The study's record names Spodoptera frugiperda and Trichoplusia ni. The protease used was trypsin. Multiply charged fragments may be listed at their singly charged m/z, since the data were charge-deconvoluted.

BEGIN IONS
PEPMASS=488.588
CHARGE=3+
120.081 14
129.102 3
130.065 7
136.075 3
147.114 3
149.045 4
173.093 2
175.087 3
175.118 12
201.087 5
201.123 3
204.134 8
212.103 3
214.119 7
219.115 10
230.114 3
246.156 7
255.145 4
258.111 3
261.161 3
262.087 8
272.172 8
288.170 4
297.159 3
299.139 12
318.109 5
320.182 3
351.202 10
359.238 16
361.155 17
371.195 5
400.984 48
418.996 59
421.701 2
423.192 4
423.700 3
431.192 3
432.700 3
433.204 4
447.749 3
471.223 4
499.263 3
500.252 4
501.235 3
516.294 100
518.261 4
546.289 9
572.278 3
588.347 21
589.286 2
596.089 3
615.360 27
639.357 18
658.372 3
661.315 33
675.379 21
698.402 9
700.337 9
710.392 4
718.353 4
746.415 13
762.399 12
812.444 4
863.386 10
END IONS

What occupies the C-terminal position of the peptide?
Arginine [R].

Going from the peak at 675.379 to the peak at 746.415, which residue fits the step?
Between the peaks lies a gap of 71.036, matching alanine (A), for which the residue mass is 71.037.

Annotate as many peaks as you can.
175.118 y1 +R | 246.156 y2 +A | 359.238 y3 +L | 588.347 y5 +TQ | 675.379 y6 +S | 746.415 y7 +A | 258.111 b2 +QE | 371.195 b3 +L | 518.261 b4 +F | 589.286 b5 +A | 718.353 b6 +E | 500.252 b4-H2O | 501.235 b4-NH3 | 572.278 b5-NH3 | 700.337 b6-H2O | 230.114 a2 | 120.081 imm F

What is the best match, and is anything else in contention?
  QELFAEASTQLAR (almost certain)

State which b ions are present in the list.
b2, b3, b4, b5 and b6.

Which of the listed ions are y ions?
y1, y2, y3, y5, y6 and y7.

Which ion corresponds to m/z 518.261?
The identity of the m/z 518.261 peak is b4: the first 4 residues (QELF), charge 1+.

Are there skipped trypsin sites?
No, none.